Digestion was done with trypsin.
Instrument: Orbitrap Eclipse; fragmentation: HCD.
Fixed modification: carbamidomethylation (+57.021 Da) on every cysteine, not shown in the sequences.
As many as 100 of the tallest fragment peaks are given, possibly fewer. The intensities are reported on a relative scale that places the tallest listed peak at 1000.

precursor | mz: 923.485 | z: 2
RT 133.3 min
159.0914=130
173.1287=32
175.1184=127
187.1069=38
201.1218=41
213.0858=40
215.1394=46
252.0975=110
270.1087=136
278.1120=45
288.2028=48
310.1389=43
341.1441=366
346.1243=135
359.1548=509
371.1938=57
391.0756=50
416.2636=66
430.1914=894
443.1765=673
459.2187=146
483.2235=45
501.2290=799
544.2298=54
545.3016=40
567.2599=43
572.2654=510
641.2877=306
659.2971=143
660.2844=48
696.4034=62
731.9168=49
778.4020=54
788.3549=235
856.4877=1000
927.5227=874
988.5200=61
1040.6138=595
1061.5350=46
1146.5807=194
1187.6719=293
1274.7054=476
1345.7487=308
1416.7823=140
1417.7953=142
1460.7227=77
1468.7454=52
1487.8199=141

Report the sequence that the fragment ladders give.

With m/z 923.485 and charge 2+, the precursor has a neutral mass of 1844.955 Da.

y series (read from the C-terminus; start 19.018, water plus a proton):
y1 175.1184: +156.1006 = R
y2 288.2028: +113.0844 = L/I
y3 416.2636: +128.0608 = Q
y4 545.3016: +129.0380 = E
y? 856.4877: +311.1861 = a stretch of undetermined residues
y? 927.5227: +71.0350 = A
y? 1040.6138: +113.0911 = L/I
y? 1187.6719: +147.0581 = F
y? 1274.7054: +87.0335 = S
y? 1345.7487: +71.0433 = A
y? 1416.7823: +71.0336 = A
y? 1487.8199: +71.0376 = A
Taking the last y ion from MH+ leaves 358.14 = a stretch of undetermined residues

b series | from N-terminus | start H+ (1.007):
b? 359.1548: +358.1475 = a stretch of undetermined residues
b? 430.1914: +71.0366 = A
b? 501.2290: +71.0376 = A
b? 572.2654: +71.0364 = A
b? 659.2971: +87.0317 = S

The steps fix [358.1475 Da]AAASFLA[311.1861 Da]EQLR, where a mass stands for residues that they leave open. Any L could be I.

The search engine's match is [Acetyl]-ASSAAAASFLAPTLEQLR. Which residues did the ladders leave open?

Gap 358.1475 -> [Acetyl]-ASSA (358.149)
Gap 311.1861 -> PTL (311.185)
Calculated mass 1844.963 Da; observed 1844.955 Da.

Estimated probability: 0.99
Explained peaks: 175.1184 is y1 | 215.1394 is int(TL) | 270.1087 is b3-18 | 288.2028 is y2 | 341.1441 is b4-18 | 359.1548 is b4 | 371.1938 is int(LEQ) | 416.2636 is y3 | 430.1914 is b5 | 483.2235 is b6-18 | 501.2290 is b6 | 545.3016 is y4 | 572.2654 is b7 | 641.2877 is b8-18 | 659.2971 is b8 | 788.3549 is b9-18 | 856.4877 is y7 | 927.5227 is y8 | 1040.6138 is y9 | 1187.6719 is y10 | 1274.7054 is y11 | 1345.7487 is y12 | 1416.7823 is y13 | 1417.7953 is y13 M+1 | 1487.8199 is y14